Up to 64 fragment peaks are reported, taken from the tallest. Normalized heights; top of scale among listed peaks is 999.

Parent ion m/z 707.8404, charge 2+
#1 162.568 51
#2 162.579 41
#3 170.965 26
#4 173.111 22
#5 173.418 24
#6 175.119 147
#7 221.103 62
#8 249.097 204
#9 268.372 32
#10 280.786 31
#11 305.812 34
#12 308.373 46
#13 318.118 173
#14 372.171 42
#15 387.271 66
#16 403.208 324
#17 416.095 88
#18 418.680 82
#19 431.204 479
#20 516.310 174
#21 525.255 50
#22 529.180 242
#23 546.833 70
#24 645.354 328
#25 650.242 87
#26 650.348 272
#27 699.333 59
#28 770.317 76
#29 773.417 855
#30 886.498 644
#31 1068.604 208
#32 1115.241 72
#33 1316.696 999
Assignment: [Gln->pyro-Glu]-QHS[Phospho]LLQEELVR, very strong
Theoretical neutral mass: 1413.6653 Da
From protein: Rho guanine nucleotide exchange factor 2-like isoform X1 (LOC113062356, A0A6P6LTV2)
Neutral mass: 1413.666 Da
Residues whose order the peaks leave open: Q1-H2, L9-V10
Peak assignments: 175.119 y1; 221.103 a2; 249.097 b2; 318.118 b3-H3PO4; 387.271 y3; 416.095 b3; 431.204 b4-H3PO4; 516.310 y4; 529.180 b4; 645.354 y5; 699.333 p-NH3++; 770.317 b6; 773.417 y6; 886.498 y7; 1068.604 y9-H3PO4

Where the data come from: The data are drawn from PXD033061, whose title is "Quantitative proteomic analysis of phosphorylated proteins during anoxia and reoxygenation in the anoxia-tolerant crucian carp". The sample comes from Carassius carassius. Sample conditions: material: brain; extract: phosphopeptides (TiO2 enrichment). The peptides result from digestion with trypsin. Data acquired on Q Exactive.